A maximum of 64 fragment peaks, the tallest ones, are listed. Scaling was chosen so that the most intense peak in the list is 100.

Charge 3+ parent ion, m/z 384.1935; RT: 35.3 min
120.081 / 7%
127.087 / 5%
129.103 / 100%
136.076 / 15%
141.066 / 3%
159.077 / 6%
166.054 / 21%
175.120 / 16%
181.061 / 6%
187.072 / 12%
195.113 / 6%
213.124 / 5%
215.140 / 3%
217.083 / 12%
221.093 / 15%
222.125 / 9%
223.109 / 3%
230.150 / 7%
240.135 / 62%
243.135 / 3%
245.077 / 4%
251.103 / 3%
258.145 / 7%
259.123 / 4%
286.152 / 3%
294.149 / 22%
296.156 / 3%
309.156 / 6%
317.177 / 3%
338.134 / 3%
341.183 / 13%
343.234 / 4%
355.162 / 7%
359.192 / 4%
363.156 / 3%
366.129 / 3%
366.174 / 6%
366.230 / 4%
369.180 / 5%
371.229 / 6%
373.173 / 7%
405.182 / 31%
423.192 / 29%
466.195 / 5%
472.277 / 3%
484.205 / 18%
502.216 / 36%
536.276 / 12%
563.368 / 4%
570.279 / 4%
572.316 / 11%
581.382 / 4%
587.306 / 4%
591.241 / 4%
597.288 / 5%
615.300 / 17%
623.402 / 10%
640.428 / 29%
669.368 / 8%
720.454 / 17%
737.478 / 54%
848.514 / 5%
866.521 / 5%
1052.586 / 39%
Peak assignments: 166.054 y1 | 294.149 y2 | 423.192 y3 | 536.276 y4 | 245.077 b2 | 373.173 b3 | 502.216 b4 | 615.300 b5 | 230.150 y2-CH4SO | 359.192 y3-CH4SO | 405.182 y3-H2O | 472.277 y4-CH4SO | 355.162 b3-H2O | 484.205 b4-H2O | 597.288 b5-H2O | 217.083 a2 | 587.306 a5 | 371.229 KEL internal
Best match: DEKELIEKM[Oxidation]
Confidence: secure
Runners-up: n/a
Mods: oxidation on M9
Chemical formula: C48H83N11O19S
Theoretical neutral mass: 1149.5587 Da
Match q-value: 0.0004
Species: Homo sapiens
Precursor neutral mass: 1149.559 Da
Order not fixed by the main ion series: D1-E2

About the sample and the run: The sample analysed here came from Homo sapiens. The sample: material: lung tumor tissue; clinical group: non-small cell lung carcinoma; extract: MHC class I immunoprecipitation (W6/32), eluted peptides. The peptides went into the measurement without being digested by a protease. These spectra were measured on orbitrap.